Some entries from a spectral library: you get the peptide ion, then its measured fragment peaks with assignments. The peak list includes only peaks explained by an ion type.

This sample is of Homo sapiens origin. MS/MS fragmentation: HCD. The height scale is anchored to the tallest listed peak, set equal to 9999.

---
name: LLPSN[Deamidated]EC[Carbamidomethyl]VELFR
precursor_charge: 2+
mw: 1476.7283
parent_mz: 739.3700
mzs: [120.082, 157.097, 167.082, 175.119, 185.092, 199.181, 227.175, 322.184, 435.271, 564.313, 626.288, 663.383, 1067.488, 1154.512, 1251.565]
intensities: [525, 508, 264, 634, 1467, 2358, 453, 519, 431, 1296, 9999, 1705, 3059, 4221, 4748]
ann: ["Imm-F", "internal PS-CO", "internal PS-H2O", "y1", "internal PS", "a2", "b2", "y2", "y3", "y4", "y10^2", "y5", "y8", "y9", "y10"]
Conf.: secure

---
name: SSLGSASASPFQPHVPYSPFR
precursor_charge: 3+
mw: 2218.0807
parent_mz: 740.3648
mzs: [120.081, 147.076, 159.076, 171.113, 173.128, 175.071, 175.119, 201.123, 235.119, 245.127, 258.144, 270.144, 327.167, 334.187, 345.174, 373.185, 414.198, 419.239, 460.218, 485.236, 550.286, 605.311, 687.842, 706.364, 736.373, 766.385, 771.383, 779.890, 815.409, 858.923, 865.451, 885.936, 894.447, 937.955, 957.466, 966.464, 1002.525, 1099.563, 1227.629, 1374.692, 1471.749, 1558.775]
intensities: [246, 196, 239, 249, 550, 644, 229, 494, 1017, 302, 258, 2082, 282, 230, 424, 2010, 190, 512, 683, 596, 1163, 477, 195, 290, 3640, 9999, 182, 2778, 1045, 2763, 1429, 264, 1553, 287, 758, 2097, 555, 7665, 292, 222, 1367, 225]
ann: ["Imm-F", "a2", "internal SA", "internal LG", "internal SL-CO", "b2", "y1", "internal SL", "internal PH", "y4-NH3^2", "internal SLG", "b3-H2O", "b4-H2O", "internal PHV", "b4", "internal PFQ", "b5-H2O", "y3", "internal SPFQ", "b6-H2O", "y9^2", "y10-H2O^2", "y11^2", "internal PFQPHV", "y12^2", "y6", "y13-NH3^2", "y13^2", "y14^2", "y15^2", "y7", "y16-NH3^2", "y16^2", "y17^2", "y18-H2O^2", "y18^2", "y8", "y9", "y10", "y11", "y12", "y13"]
Conf.: secure

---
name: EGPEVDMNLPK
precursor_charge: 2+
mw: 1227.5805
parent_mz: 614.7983
mzs: [102.055, 127.087, 129.103, 130.087, 147.113, 155.082, 159.076, 169.061, 187.072, 187.108, 199.108, 215.103, 226.155, 227.103, 228.135, 244.166, 266.114, 284.124, 326.171, 357.250, 361.118, 395.157, 441.198, 460.187, 471.293, 474.202, 494.226, 512.761, 521.766, 602.335, 609.251, 717.361, 816.430, 927.463, 945.472, 1042.525]
intensities: [1202, 1020, 3459, 1310, 2580, 1061, 517, 858, 715, 902, 2036, 477, 1231, 7992, 506, 9999, 3130, 1037, 1564, 1092, 1819, 5122, 589, 490, 859, 917, 768, 1472, 4848, 1949, 632, 8300, 4978, 948, 2195, 585]
ann: ["a1", "internal GP-CO", "y1-H2O", "y1-NH3", "y1", "internal GP", "a2", "b2-H2O", "b2", "internal VD-CO", "internal PE-CO", "internal VD", "y2-H2O", "internal PE", "internal NL", "y2", "b3-H2O", "b3", "internal PEV", "y3", "internal DMN", "b4-H2O", "internal PEVD", "internal VDMN", "y4", "internal DMNL", "b5-H2O", "y9-H2O^2", "y9^2", "y5", "b6-H2O", "y6", "y7", "y8-H2O", "y8", "y9"]
Conf.: secure

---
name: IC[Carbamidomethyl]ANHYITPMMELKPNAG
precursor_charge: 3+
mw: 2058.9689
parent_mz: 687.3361
mzs: [187.143, 201.105, 212.103, 215.139, 229.100, 249.160, 261.090, 274.122, 277.155, 283.142, 358.172, 374.174, 486.268, 489.185, 535.758, 544.267, 596.260, 599.358, 710.380, 728.395, 730.367, 759.320, 844.414, 859.432, 872.404, 955.441, 973.454, 990.472, 1087.529, 1201.560]
intensities: [2998, 3689, 2108, 2120, 3859, 6415, 2551, 1764, 1926, 2968, 9296, 3195, 5336, 3405, 3027, 6835, 5068, 5146, 2146, 6567, 2651, 8432, 2095, 9999, 7397, 8427, 8925, 3479, 5380, 3659]
ann: ["internal IT-CO", "internal PM-CO", "internal PN", "internal IT", "internal PM", "internal YI-CO", "internal ME", "b2", "internal YI", "internal PNA", "y4", "internal MEL", "y5", "internal PMME", "b9^2", "y10^2", "b5", "y6", "y7-H2O", "y7", "internal PMMELK", "b6", "a7", "y8", "b7", "b8-H2O", "b8", "y9", "y10", "b10"]
Conf.: secure

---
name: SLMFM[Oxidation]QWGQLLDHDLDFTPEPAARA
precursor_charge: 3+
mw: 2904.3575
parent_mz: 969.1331
mzs: [104.053, 120.081, 173.129, 201.124, 227.103, 276.102, 332.164, 356.193, 423.171, 468.257, 479.232, 485.284, 554.214, 711.379, 720.350, 812.425, 834.398, 890.943, 959.499, 983.488, 1074.523, 1076.523, 1131.552, 1132.044, 1140.559, 1182.072, 1187.603, 1214.074, 1255.607, 1287.604, 1302.626, 1554.710, 1667.806]
intensities: [2217, 1924, 5537, 4716, 523, 859, 1971, 483, 457, 528, 666, 4636, 464, 9999, 723, 2018, 577, 746, 3923, 4047, 2167, 3139, 1793, 4655, 788, 1410, 2146, 1804, 807, 1516, 1562, 1554, 1376]
ann: ["Imm-M", "Imm-F", "a2", "b2", "internal PE", "internal M[Oxidation]Q", "b3", "y7^2", "internal FM[Oxidation]Q", "y5-NH3", "b4", "y5", "internal MFM[Oxidation]Q", "y7", "y13^2", "y8", "y15^2", "y16^2", "y9", "y18^2", "y10", "y19^2", "y20-H2O^2", "y20-NH3^2", "y20^2", "y21-CH4SO^2", "y11", "y21^2", "y22-CH4SO^2", "y22^2", "y12", "y14", "y15"]
Conf.: secure